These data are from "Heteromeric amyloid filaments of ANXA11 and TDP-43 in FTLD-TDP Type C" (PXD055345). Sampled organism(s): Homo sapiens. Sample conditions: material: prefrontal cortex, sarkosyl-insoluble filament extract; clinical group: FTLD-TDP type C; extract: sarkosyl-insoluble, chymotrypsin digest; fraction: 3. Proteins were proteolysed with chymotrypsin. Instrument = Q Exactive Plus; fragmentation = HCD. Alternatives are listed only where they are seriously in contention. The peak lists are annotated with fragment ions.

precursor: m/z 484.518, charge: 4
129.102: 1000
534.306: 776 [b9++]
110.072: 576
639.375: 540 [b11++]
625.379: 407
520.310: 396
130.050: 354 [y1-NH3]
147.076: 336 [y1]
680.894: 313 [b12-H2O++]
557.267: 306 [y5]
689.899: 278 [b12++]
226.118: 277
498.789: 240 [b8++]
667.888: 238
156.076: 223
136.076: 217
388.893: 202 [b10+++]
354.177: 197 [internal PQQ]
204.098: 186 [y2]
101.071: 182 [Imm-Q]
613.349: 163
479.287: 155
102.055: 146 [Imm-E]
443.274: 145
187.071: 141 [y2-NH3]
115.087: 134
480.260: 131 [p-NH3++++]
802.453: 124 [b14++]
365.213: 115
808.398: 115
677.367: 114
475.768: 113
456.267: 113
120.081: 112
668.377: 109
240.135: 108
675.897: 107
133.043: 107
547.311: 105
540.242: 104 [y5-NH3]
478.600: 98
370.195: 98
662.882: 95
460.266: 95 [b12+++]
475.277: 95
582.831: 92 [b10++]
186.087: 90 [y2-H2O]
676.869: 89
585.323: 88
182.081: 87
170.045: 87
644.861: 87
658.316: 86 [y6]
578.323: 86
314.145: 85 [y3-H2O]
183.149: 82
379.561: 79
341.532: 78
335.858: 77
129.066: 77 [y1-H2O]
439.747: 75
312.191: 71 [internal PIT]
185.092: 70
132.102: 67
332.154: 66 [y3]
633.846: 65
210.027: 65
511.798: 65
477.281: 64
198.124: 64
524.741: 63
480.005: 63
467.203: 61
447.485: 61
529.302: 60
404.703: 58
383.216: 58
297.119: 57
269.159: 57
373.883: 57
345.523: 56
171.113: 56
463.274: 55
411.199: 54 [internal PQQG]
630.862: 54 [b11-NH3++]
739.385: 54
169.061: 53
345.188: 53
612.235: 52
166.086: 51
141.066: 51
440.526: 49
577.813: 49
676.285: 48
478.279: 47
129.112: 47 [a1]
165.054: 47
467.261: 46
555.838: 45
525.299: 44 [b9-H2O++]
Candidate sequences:
1. RRLKEQGQAPITPQQGQ [0.99]
Modifications: none | Formula: C81H139N29O26 | Monoisotopic mass: 1934.0446 Da | Matched intensity: 39% | Bond coverage: 8 of 16 | Protein match: Rho-related GTP-binding protein RhoG (RHOG, P84095) | Species: Homo sapiens | Precursor neutral mass: 1934.043 Da | Termini: one end was not made by the enzyme | Order not fixed by the main ion series: R1-Q8, P13-Q14